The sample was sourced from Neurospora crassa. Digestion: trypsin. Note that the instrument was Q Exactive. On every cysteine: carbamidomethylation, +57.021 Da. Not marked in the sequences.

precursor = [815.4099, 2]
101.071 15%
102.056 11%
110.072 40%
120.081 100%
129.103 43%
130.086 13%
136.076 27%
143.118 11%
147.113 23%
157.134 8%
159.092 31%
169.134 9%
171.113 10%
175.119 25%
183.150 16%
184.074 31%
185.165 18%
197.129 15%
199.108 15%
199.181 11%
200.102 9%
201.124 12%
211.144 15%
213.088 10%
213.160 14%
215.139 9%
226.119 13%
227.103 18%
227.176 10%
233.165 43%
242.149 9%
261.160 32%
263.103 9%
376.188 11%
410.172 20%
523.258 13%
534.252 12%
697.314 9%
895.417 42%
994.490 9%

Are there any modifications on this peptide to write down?
No, nothing to report.

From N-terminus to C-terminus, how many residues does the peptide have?
Its length is 14 residues.

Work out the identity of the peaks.
F immonium (120.081), y1-18 (129.103), a2 (233.165), y8 (895.417), b2 (261.160), Y immonium (136.076), y1 (147.113), int. FFD (410.172), int. IV-28 (185.165), int. VP (197.129), int. PT (199.108), int. IV (213.160), y1-17 (130.086), b4 (523.258), y5 (534.252), int. FDI (376.188), E immonium (102.056), int. PT-28 (171.113), y9 (994.490), y6 (697.314), int. VP-28 (169.134), int. FD (263.103)

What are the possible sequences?
* LFFDIVPTYSGNEK	very strong, 99%

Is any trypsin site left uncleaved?
None.

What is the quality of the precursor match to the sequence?
Theory gives m/z 815.4116; the error is then -2.1 ppm.